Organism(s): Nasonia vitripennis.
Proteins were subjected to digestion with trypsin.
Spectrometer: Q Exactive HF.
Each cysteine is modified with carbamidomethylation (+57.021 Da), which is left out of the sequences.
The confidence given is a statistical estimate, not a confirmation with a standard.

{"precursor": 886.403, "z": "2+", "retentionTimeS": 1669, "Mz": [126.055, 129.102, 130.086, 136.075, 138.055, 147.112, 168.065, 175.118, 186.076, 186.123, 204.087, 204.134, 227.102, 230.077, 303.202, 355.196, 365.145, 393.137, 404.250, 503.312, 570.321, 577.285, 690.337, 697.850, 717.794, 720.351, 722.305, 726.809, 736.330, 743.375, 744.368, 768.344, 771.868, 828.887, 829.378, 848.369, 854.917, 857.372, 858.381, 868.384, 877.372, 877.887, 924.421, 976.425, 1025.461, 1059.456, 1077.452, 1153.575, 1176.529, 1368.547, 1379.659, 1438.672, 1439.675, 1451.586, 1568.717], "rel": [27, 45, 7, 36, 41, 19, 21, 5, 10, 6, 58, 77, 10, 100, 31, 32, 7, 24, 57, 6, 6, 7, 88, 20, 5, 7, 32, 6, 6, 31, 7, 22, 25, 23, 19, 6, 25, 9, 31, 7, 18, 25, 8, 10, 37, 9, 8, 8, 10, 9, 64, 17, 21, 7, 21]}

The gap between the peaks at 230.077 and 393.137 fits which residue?
Here the gap is 163.060, a match for tyrosine (Y) with its residue mass of 163.063.

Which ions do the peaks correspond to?
mz,ion
129.102,y1-H2O
130.086,y1-NH3
136.075,Y immonium
147.112,y1
186.123,y2-H2O
204.134,y2
227.102,internal PE
230.077,b2
303.202,y3
355.196,internal PEK
365.145,a3
393.137,b3
404.250,y4
503.312,y5
577.285,y10++
690.337,y12++
771.868,y13++
828.887,y14++
848.369,b7
877.887,parent-NH3++
924.421,y8
1025.461,y9
1153.575,y10
1368.547,b11
1379.659,y12
1451.586,b12-H2O

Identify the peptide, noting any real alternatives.
DNYPEKTCCTVTVGK (prob. 99%)

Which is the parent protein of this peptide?
Staphylococcal nuclease domain-containing protein 1 (A0A7M7H6T8), residues 424 to 438 (other genes whose proteins hold it: 1).

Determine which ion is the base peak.
m/z 230.077 corresponds to b2, i.e. the first 2 residues (DN), charge 1+.

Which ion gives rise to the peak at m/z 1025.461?
The peak at m/z 1025.461 is the ion y9, which here means the last 9 residues (TCCTVTVGK), charge 1+.

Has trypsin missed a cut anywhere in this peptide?
The sequence shows 1: after K6.